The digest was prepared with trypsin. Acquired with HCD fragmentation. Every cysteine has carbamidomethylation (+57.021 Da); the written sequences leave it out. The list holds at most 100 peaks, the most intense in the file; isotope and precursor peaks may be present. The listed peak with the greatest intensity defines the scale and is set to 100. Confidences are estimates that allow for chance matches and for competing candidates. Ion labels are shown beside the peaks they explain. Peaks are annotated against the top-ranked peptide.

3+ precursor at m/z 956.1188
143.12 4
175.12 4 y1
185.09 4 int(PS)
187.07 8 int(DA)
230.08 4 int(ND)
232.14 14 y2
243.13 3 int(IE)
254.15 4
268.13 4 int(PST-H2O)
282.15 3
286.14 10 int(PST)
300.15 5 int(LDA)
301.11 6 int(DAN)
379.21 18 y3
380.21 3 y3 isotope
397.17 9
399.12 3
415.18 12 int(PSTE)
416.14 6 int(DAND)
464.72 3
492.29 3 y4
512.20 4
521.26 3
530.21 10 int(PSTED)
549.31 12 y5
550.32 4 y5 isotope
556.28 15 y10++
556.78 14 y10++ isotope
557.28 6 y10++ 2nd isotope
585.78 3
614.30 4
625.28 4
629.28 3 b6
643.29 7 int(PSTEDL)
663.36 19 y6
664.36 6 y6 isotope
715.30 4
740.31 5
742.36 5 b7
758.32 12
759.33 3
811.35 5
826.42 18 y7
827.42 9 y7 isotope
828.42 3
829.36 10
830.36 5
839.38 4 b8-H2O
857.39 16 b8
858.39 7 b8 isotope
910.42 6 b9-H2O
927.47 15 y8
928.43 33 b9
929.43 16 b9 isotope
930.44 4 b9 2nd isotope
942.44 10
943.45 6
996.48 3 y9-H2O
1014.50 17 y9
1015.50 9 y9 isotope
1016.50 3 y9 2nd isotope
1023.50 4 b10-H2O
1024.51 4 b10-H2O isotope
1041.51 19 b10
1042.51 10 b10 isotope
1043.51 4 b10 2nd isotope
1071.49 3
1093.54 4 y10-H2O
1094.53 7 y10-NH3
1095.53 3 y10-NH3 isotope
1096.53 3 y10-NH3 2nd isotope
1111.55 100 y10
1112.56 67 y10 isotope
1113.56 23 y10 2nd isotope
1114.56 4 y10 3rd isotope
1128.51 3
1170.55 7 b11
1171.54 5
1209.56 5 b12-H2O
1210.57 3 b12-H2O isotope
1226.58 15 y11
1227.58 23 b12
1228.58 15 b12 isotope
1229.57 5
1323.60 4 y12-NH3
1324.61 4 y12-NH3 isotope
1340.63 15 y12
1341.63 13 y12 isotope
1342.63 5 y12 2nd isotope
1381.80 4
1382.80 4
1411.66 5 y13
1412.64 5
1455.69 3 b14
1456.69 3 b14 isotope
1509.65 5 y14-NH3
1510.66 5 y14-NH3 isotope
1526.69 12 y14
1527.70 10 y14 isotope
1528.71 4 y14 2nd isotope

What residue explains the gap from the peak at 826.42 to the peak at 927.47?
Measured gap 101.05 versus residue mass 101.05: a match to threonine (T).

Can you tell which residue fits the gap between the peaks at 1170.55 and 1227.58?
A gap of 57.03 fits glycine (G), residue mass 57.02.

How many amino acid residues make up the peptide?
Length: 27 residues.

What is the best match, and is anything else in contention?
VPSTEDLDAIEGIDANDPSTYNGLFGR, probability 0.98

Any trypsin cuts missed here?
No.

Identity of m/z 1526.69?
Assignment for m/z 1526.69: y14, i.e. the last 14 residues (DANDPSTYNGLFGR), charge 1+.

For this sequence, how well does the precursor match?
Against the calculated m/z of 956.1174, the error is +1.4 ppm.